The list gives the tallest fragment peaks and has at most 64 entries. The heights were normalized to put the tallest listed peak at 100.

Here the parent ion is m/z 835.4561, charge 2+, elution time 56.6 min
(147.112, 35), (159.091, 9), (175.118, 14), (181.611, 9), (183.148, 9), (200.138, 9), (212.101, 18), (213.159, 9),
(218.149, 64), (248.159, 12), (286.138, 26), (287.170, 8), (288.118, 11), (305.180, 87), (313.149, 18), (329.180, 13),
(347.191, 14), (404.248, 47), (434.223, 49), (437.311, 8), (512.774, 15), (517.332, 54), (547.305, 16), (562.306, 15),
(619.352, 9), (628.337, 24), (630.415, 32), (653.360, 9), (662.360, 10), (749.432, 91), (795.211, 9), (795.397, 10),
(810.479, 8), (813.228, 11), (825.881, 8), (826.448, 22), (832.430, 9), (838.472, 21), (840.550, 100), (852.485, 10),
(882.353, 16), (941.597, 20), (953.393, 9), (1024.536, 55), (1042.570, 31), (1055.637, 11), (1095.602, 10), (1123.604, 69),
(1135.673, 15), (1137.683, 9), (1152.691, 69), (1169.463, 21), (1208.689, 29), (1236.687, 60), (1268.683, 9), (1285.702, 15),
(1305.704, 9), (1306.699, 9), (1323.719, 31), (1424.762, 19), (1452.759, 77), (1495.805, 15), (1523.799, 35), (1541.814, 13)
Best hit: GDLVSRPIGEVLSEAK 99%
Formula: C72H124N20O25 | Precursor error: -4.2 ppm | Matched intensity: 59% | Backbone bonds with an ion: 11 of 15 | Residues whose order the peaks leave open: G1-D2, S5-R6, P7-I8, G9-E10
Peak labels: 147.11: y1, 218.15: y2, 347.19: y3, 434.22: y4, 547.31: y5, 832.43: y8, 1042.57: y10, 1285.70: y12, 749.43: y14^2, 286.14: b3, 628.34: b6, 838.47: b8, 1024.54: b10, 512.77: b10^2, 1123.60: b11, 562.31: b11^2, 1236.69: b12, 1323.72: b13, 662.36: b13^2, 1452.76: b14, 1523.80: b15, 200.14: y2-18, 329.18: y3-18, 1268.68: y12-17, 1305.70: b13-18, 1306.70: b13-17, 653.36: b13-18^2, 810.48: a8, 1095.60: a11, 1208.69: a12, 1424.76: a14, 1495.81: a15, 826.45: parent-18^2, 213.16: int(LV), 288.12: int(SEA)

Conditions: The sample was digested using trypsin. Instrument: Orbitrap Fusion Lumos; fragmentation: HCD.